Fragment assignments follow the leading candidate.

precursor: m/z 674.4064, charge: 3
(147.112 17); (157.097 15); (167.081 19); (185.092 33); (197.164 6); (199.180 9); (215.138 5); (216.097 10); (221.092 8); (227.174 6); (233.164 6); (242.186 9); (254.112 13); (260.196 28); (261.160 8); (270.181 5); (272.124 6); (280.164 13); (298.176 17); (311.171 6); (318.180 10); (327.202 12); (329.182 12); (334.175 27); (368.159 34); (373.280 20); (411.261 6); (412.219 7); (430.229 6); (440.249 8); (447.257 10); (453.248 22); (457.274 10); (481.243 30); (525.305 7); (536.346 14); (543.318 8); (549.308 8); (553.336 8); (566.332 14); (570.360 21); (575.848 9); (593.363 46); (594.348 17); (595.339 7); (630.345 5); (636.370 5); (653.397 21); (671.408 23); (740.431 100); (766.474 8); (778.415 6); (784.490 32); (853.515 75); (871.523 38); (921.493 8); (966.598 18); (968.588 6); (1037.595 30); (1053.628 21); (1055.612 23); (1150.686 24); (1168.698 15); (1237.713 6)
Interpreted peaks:
147.112,y1 +K
260.196,y2 +L
373.280,y3 +L
536.346,y4 +Y
593.363,y5 +G
740.431,y6 +F
853.515,y7 +I
966.598,y8 +I
1053.628,y9 +S
1150.686,y10 +P
575.848,y10++
1237.713,y11 +S
242.186,b2 +KI
457.274,b4 +TN
570.360,b5 +L
671.408,b6 +T
784.490,b7 +L
871.523,b8 +S
1055.612,b10 +PS
1168.698,b11 +I
440.249,b4-NH3
553.336,b5-NH3
653.397,b6-H2O
327.202,b6-H2O++
766.474,b7-H2O
1037.595,b10-H2O
157.097,int SP-CO
167.081,int SP-H2O
185.092,int SP
199.180,int II-CO
215.138,int IT
216.097,int TN
221.092,int GY
227.174,int II
233.164,int IF-CO
254.112,int SPS-H2O
261.160,int IF
272.124,int SPS
280.164,int LSP-H2O
298.176,int LSP
311.171,int ITN-H2O
318.180,int IFG
329.182,int ITN
334.175,int GYL
368.159,int FGY
411.261,int PSII
430.229,int TNLT
447.257,int GYLL
481.243,int IFGY
Putative IDs:
1) KITNLTLSPSIIFGYLLK, high
Modifications: none | Mass error: +0.1 ppm | Stretches of unproven order: K1-I2, T3-N4

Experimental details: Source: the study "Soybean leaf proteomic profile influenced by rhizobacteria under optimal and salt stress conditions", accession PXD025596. Source organism: Glycine max. Leaf protein extracted with a plant total protein kit after methanol/acetone washes, tryptic digestion, shotgun LC-MS/MS on Orbitrap, Mascot search against soybean RefSeq. Conditions of this sample: material: leaf; setting: growth chamber, vermiculite; time: 28 days after planting. Digestion of the proteins employed trypsin. MS instrument: Q Exactive HF.